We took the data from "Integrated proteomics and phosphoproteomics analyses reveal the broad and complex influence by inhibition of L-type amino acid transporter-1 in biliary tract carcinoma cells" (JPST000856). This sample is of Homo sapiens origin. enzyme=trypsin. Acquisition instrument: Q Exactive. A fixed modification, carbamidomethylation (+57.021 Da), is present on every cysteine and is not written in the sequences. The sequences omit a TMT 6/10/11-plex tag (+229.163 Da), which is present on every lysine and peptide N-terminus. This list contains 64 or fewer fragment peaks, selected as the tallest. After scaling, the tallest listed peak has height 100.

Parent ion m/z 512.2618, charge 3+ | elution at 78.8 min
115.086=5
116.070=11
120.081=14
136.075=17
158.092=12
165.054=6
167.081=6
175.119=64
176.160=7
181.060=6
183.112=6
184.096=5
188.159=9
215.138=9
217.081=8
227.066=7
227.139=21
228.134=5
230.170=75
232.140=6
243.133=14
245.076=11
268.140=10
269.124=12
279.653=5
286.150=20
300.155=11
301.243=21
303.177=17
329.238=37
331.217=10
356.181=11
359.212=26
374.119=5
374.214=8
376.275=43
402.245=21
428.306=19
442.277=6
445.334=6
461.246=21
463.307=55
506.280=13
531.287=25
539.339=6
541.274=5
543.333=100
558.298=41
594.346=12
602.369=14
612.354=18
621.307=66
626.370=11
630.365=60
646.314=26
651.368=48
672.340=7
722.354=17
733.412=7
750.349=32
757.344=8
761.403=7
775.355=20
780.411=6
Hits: {"EFDELNPSAQR": "confident, 99%"}
PTMs: only the fixed ones | Monoisotopic mass: 1533.7626 Da | Mass error: +0.6 ppm | Matched intensity: 37% | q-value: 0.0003 | Protein match: Sarcoplasmic/endoplasmic reticulum calcium ATPase 2 (ATP2A2, P16615) | Precursor neutral mass: 1533.764 Da | Order not shown by the fragments: none
Ions assigned:
115.086=5 = unassigned
116.070=11 = unassigned
120.081=14 = Imm-F
136.075=17 = unassigned
158.092=12 = y1-17
165.054=6 = unassigned
167.081=6 = unassigned
175.119=64 = y1
176.160=7 = unassigned
181.060=6 = unassigned
183.112=6 = unassigned
184.096=5 = unassigned
188.159=9 = unassigned
215.138=9 = unassigned
217.081=8 = unassigned
227.066=7 = unassigned
227.139=21 = unassigned
228.134=5 = unassigned
230.170=75 = tag ion
232.140=6 = unassigned
243.133=14 = unassigned
245.076=11 = unassigned
268.140=10 = unassigned
269.124=12 = unassigned
279.653=5 = y5^2
286.150=20 = y2-17
300.155=11 = unassigned
301.243=21 = unassigned
303.177=17 = y2
329.238=37 = unassigned
331.217=10 = a1
356.181=11 = unassigned
359.212=26 = b1
374.119=5 = unassigned
374.214=8 = y3
376.275=43 = unassigned
402.245=21 = unassigned
428.306=19 = unassigned
442.277=6 = unassigned
445.334=6 = unassigned
461.246=21 = y4
463.307=55 = unassigned
506.280=13 = b2
531.287=25 = unassigned
539.339=6 = unassigned
541.274=5 = y5-17
543.333=100 = unassigned
558.298=41 = y5
594.346=12 = unassigned
602.369=14 = unassigned
612.354=18 = unassigned
621.307=66 = b3
626.370=11 = unassigned
630.365=60 = unassigned
646.314=26 = unassigned
651.368=48 = unassigned
672.340=7 = y6
722.354=17 = a4
733.412=7 = unassigned
750.349=32 = b4
757.344=8 = unassigned
761.403=7 = unassigned
775.355=20 = unassigned
780.411=6 = unassigned